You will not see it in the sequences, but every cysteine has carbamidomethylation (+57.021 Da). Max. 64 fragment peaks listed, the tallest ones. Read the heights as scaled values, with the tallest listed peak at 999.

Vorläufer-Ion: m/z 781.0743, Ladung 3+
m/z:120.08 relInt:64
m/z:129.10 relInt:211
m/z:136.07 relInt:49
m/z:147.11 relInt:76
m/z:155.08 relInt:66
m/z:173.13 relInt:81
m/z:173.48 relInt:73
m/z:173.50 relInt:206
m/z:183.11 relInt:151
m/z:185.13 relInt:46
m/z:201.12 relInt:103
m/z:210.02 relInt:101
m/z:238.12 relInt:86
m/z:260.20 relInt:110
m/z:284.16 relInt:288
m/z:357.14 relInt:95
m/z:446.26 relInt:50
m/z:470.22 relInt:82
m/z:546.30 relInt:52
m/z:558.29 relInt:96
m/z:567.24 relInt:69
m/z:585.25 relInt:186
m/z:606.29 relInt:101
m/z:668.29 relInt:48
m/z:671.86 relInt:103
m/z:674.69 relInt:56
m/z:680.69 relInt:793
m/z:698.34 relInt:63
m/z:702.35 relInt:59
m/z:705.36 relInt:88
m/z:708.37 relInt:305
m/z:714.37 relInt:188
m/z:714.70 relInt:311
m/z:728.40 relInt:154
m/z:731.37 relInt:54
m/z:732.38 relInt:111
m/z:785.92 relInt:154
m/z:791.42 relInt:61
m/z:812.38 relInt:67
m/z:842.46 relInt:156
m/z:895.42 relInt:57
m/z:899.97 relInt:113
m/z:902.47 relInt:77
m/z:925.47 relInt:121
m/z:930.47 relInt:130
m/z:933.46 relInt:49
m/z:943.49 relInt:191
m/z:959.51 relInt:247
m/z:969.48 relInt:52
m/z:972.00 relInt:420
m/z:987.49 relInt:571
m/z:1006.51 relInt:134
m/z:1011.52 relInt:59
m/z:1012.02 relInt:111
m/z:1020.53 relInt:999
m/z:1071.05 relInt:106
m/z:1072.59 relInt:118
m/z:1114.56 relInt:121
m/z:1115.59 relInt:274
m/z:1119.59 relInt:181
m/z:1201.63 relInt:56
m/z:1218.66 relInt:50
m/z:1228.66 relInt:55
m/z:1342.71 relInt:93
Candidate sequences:
  ISTPGSDLDINIKGPQVCGELK	0.99
Modified residues: only the fixed ones; Elemental formula: C100H169N27O35S; Error: +0.7 ppm; Explained intensity: 72%; Cleavages seen: 19 of 21; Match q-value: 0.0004; Measured neutral mass: 2340.201 Da; Specificity: one end was not made by the enzyme; Order not fixed by the main ion series: P15-Q16, G19-E20
Fragment ions: 129.10 (y1-H2O); 147.11 (y1); 155.08 (internal PG); 173.13 (a2); 183.11 (b2-H2O); 201.12 (b2); 260.20 (y2); 284.16 (b3-H2O); 357.14 (internal PGSD); 446.26 (y4); 470.22 (internal PGSDL); 558.29 (y10 2+); 585.25 (internal PGSDLD); 606.29 (y5); 671.86 (y12 2+); 680.69 (y19 3+); 705.36 (y6); 714.37 (y20 3+); 714.70 (y20 3+ iso1); 728.40 (y13 2+); 785.92 (y14 2+); 842.46 (y15 2+); 899.97 (y16 2+); 930.47 (y8); 943.49 (y17 2+); 969.48 (y9-H2O); 972.00 (y18 2+); 987.49 (y9); 1011.52 (y19-H2O 2+); 1012.02 (y19-NH3 2+); 1020.53 (y19 2+); 1071.05 (y20 2+); 1114.56 (y21 2+); 1115.59 (y10); 1228.66 (y11); 1342.71 (y12)

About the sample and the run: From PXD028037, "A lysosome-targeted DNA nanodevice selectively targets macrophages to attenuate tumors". The sample was obtained from Mus musculus. Proteolytic enzyme: trypsin. Tandem mass spectra were obtained on Orbitrap Fusion Lumos by means of HCD fragmentation.